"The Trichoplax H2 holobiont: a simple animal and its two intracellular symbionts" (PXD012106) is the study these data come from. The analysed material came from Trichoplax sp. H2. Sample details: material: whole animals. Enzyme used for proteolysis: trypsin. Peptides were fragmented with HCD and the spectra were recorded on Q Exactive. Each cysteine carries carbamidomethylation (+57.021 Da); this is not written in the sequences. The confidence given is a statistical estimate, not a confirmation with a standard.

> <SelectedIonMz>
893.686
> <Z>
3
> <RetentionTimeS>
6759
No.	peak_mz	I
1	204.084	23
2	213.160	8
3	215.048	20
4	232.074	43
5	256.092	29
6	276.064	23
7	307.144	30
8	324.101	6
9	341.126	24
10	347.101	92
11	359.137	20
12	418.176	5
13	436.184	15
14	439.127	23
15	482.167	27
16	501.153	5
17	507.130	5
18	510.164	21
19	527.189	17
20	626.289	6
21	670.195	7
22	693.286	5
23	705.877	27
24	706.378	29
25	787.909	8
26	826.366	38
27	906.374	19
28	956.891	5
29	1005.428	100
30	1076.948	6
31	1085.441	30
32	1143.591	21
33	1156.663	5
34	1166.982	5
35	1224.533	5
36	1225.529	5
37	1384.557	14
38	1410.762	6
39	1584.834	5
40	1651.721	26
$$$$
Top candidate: ACDYCPTCPGICSANKECVECK
Posterior probability: 0.99
Monoisotopic mass: 2678.0362 Da | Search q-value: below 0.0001 | Source protein: Integrin beta (TRIADDRAFT_54882, B3RT93) | Location: 553-574 | Measured neutral mass: 2678.036 Da | Residues whose order the peaks leave open: A1-C2, P9-I11, S13-V19, C21-K22
Matched peaks:
- y17 2+, 1005.428
- b3, 347.101
- b2, 232.074
- y14 2+, 826.366
- y18 2+, 1085.441
- y2, 307.144
- a4, 482.167
- y14, 1651.721
- int(CPT-H2O), 341.126
- a2, 204.084
- int(CD), 276.064
- int(CDY), 439.127
- b4, 510.164
- int(CPT), 359.137
- y15 2+, 906.374
- y3, 436.184
- y11, 1384.557
- b5, 670.195
- y18-NH3 2+, 1076.948
- int(YC), 324.101
- y16 2+, 956.891
- y10 M+1, 1225.529
- y3-H2O, 418.176
- y19 2+, 1166.982
- y10, 1224.533